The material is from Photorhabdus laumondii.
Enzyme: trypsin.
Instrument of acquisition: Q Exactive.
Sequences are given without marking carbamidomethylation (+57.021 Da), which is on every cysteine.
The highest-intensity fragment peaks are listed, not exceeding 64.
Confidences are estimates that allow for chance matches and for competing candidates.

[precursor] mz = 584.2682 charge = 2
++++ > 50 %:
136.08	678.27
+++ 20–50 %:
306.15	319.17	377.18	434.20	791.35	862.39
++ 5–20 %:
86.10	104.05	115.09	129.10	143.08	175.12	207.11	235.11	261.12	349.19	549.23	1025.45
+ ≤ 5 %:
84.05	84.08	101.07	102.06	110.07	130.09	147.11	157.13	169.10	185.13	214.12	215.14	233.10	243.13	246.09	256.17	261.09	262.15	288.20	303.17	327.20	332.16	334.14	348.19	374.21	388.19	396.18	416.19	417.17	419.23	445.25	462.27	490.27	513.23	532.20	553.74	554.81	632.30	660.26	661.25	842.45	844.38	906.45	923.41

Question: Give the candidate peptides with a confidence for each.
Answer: AAYAIEDN(deam)GSR [near certain]

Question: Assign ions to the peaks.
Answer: y1 175.12, y2 262.15, y3 319.17, y4 434.20, y5 549.23, y6 678.27, y7 791.35, y7 2+ 396.18, y8 862.39, y9 1025.45, y9 2+ 513.23, b2 143.08, b3 306.15, b4 377.18, b5 490.27, y4-H2O 416.19, y4-NH3 417.17, y5-NH3 532.20, y6-H2O 660.26, y6-NH3 661.25, y8-H2O 844.38, a2 115.09, a4 349.19, a5 462.27, int(AI-CO) 157.13, int(AI) 185.13, int(AY-CO) 207.11, int(IE-CO) 215.14, int(AY) 235.11, int(IE) 243.13, int(YAI) 348.19, int(AYAI) 419.23, E-H2O immonium 84.05, L/I immonium 86.10, E immonium 102.06, Y immonium 136.08

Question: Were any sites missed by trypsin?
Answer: None present.